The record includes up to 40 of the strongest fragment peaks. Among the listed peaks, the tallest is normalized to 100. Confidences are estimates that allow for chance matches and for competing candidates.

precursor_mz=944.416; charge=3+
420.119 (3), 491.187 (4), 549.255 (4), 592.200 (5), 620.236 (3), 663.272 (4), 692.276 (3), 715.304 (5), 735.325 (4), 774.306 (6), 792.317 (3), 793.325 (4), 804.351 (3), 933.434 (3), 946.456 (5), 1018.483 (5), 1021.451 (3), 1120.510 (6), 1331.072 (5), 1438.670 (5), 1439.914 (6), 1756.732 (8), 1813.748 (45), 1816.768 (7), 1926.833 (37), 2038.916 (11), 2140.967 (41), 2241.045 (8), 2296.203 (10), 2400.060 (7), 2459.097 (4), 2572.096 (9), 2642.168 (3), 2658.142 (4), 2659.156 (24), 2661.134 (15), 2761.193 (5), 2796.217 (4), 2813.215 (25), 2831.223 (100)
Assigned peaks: precursor = 2831.223, y17 = 1813.748, y20 = 2140.967, y18 = 1926.833, y25 = 2659.156, y24 = 2572.096, y16 = 1756.732, y22 = 2400.060, b8-H2O = 774.306, y21++ = 1120.510, b6 = 592.200, b10 = 1018.483, y5 = 549.255, y6 = 735.325, y25-NH3 = 2642.168, b8 = 792.317, int SN[+0.9840]GC[+57.0215] = 420.119
What it could be:
1. ATSN[+0.9840]GC[+57.0215]VTIIGGGDTATC[+57.0215]C[+57.0215]AKWGTEDK (85%)
Mods: deamidation on N4, carbamidomethylation on C6, carbamidomethylation on C18 and carbamidomethylation on C19
Monoisotopic mass: 2830.2208 Da
Bonds covered: 11 of 26
From protein: Phosphoglycerate kinase 2 (Pgk2, P09041)
Neutral mass: 2830.226 Da

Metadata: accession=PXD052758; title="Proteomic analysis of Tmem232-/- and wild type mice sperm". This one is from Mus musculus. Sample conditions: material: sperm from caudal epididymis; time: 8 weeks old; multiplexed genotypes: Tmem232 knockout and wild type. Protein cleavage by trypsin. Analysis was carried out on timsTOF Pro. Note that fragments of known charge are reported as if singly charged.